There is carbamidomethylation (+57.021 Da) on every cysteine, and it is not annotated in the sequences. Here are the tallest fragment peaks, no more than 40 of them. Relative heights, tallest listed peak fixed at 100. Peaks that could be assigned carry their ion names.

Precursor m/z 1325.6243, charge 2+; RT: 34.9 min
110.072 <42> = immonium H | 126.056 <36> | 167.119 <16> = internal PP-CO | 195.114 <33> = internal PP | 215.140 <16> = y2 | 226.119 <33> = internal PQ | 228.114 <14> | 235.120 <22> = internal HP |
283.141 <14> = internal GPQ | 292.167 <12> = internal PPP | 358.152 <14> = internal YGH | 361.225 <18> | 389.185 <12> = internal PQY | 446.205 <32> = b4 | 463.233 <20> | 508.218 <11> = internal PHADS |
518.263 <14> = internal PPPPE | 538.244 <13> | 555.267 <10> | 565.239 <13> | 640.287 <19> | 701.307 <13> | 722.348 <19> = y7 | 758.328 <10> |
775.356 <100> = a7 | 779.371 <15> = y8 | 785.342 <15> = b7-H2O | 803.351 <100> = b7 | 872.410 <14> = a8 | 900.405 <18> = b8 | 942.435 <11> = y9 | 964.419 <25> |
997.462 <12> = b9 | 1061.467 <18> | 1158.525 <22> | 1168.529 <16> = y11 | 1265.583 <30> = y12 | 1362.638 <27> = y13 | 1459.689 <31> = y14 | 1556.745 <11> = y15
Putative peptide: YGPQYGHPPPPPPPPEYGPHADSPV 0.99
Modifications: none | Elemental formula: C125H168N30O35 | Intensity explained: 75% | Backbone bonds with an ion: 13 of 24 | Protein match: Heterogeneous nuclear ribonucleoprotein L (HNRNPL, P14866) | Location: 359-383 | Neutral mass: 2649.234 Da | Residues the ladder does not order: Y1-Q4, Y5-H7, P15-E16, P19-S23, P24-V25

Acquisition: The sample analysed here came from Homo sapiens. Fragmentation used: HCD.